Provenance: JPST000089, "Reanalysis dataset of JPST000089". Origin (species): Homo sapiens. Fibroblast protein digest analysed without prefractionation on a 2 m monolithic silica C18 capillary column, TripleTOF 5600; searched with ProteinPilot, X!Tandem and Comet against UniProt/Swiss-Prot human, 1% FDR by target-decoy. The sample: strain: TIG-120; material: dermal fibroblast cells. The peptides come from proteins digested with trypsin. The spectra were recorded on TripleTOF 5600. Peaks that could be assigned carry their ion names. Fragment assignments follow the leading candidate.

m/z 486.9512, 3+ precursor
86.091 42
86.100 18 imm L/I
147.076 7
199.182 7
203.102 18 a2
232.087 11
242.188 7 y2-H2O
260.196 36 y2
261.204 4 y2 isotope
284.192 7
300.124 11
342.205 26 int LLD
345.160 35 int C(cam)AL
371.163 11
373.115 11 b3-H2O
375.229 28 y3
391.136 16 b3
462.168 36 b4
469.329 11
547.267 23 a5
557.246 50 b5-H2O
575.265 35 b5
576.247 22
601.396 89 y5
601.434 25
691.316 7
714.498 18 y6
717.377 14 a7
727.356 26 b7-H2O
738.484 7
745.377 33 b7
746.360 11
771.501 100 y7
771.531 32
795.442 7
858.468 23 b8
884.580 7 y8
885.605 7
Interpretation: TEC(cam)ALLGLLLDLK, probability 99%
Chemical formula: C65H115N15O20S; Calculated monoisotopic mass: 1457.8164 Da; Bonds covered: 8 of 12; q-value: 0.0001; Protein match: Plasma membrane calcium-transporting ATPase 1 (ATP2B1, P20020); Organism: Homo sapiens; Precursor neutral mass: 1457.832 Da; Residues whose order the peaks leave open: T1-C3, L12-K13